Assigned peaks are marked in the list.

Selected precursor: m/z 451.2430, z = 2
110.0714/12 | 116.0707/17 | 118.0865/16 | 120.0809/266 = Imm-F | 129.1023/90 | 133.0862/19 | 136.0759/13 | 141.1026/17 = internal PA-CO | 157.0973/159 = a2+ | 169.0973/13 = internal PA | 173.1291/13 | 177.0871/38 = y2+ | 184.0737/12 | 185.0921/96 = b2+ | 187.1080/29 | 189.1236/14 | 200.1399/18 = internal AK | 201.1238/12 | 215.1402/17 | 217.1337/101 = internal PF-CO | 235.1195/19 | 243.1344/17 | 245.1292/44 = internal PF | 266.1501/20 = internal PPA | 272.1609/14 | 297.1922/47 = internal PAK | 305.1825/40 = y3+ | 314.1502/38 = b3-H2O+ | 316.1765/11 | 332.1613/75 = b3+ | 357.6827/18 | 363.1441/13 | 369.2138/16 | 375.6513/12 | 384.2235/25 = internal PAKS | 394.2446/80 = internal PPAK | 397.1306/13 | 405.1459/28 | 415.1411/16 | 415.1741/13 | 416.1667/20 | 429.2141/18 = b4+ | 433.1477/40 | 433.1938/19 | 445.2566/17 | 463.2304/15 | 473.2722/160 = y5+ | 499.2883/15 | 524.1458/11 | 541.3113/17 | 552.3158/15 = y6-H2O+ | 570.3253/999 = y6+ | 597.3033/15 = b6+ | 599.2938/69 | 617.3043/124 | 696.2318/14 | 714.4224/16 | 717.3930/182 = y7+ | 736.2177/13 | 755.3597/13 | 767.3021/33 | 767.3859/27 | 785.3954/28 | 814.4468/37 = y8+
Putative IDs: {"SPFPPAKSA": "very high"}
PTMs: none
Calculated monoisotopic mass: 900.4705 Da
Explained intensity: 73%
Cleavages seen: 6 of 8
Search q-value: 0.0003
Source protein: Protein CUSTOS (CUSTOS, Q96C57)
Protein's organism: Homo sapiens
Neutral mass: 900.471 Da

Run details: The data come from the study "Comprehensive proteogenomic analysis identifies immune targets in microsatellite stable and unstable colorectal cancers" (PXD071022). The sample derives from Homo sapiens. Conditions of this sample: material: primary tumor tissue (large intestine); clinical group: mucinous adenocarcinoma; extract: HLA class I peptides (W6/32 immunoprecipitation). Peptides analyzed as is, no protease digest. Instrument | Orbitrap Ascend.